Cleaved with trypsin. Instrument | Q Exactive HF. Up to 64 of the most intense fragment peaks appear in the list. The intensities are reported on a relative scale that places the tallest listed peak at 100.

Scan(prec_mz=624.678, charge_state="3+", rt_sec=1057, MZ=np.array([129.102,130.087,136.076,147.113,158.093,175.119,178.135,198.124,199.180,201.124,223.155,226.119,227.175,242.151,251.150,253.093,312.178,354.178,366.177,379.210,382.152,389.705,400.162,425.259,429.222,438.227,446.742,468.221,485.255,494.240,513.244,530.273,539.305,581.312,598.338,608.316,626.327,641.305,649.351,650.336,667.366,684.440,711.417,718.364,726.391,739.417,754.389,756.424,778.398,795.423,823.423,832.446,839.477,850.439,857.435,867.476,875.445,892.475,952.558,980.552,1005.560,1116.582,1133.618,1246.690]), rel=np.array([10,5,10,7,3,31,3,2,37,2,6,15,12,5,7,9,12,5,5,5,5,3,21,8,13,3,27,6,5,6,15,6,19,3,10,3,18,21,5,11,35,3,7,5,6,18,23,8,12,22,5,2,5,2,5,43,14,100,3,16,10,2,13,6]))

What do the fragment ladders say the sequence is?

At charge 3+, a precursor m/z of 624.678 gives a neutral mass of 1871.012 Da.

Take water plus a proton (19.018) as the start and read the y series from the C-terminus:
y1 175.119: +156.101 = R
y2 312.178: +137.059 = H
y3 425.259: +113.081 = L/I
y4 539.305: +114.046 = N
y5 667.366: +128.061 = Q
y6 795.423: +128.057 = Q
y7 892.475: +97.052 = P
y8 1005.560: +113.085 = L/I
y9 1133.618: +128.058 = Q
y10 1246.690: +113.072 = L/I
MH+ exceeds the last y ion by 625.33, corresponding to a gap, not read here

b ions read from the N-terminal end; the starting point is a proton (1.007):
b2 227.175: +226.168 = maybe L/I + L/I
b? 626.327: +399.152 = a gap, not read here
b? 739.417: +113.090 = L/I
b? 867.476: +128.059 = Q
b? 980.552: +113.076 = L/I

That gives {226.168}{399.152}LQLPQQNLHR; these steps do not settle the rest. Mass does not tell L from I, so L stands for either.

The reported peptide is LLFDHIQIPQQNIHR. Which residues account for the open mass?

LL weighs 226.168, for the gap of 226.168.
FDH weighs 399.154, for the gap of 399.152.
Peptide mass: 1871.017 Da (calculated).

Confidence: 99%
Identified fragments:
m/z 175.12: y1+
m/z 312.18: y2+
m/z 425.26: y3+
m/z 539.31: y4+
m/z 667.37: y5+
m/z 795.42: y6+
m/z 892.48: y7+
m/z 446.74: y7++
m/z 1005.56: y8+
m/z 1133.62: y9+
m/z 1246.69: y10+
m/z 823.42: y13++
m/z 227.18: b2+
m/z 626.33: b5+
m/z 739.42: b6+
m/z 867.48: b7+
m/z 980.55: b8+
m/z 158.09: y1-NH3+
m/z 650.34: y5-NH3+
m/z 778.40: y6-NH3+
m/z 389.71: y6-NH3++
m/z 875.45: y7-NH3+
m/z 438.23: y7-NH3++
m/z 1116.58: y9-NH3+
m/z 608.32: b5-H2O+
m/z 850.44: b7-NH3+
m/z 199.18: a2+
m/z 598.34: a5+
m/z 711.42: a6+
m/z 839.48: a7+
m/z 952.56: a8+
m/z 198.12: PQ-CO internal
m/z 223.16: HI-CO internal
m/z 226.12: PQ internal
m/z 242.15: IQ internal
m/z 251.15: HI internal
m/z 253.09: DH internal
m/z 354.18: PQQ internal
m/z 366.18: DHI internal
m/z 379.21: HIQ internal
m/z 400.16: FDH internal
m/z 468.22: PQQN internal
m/z 494.24: DHIQ internal
m/z 513.24: LFDH internal
m/z 718.36: PQQNIH internal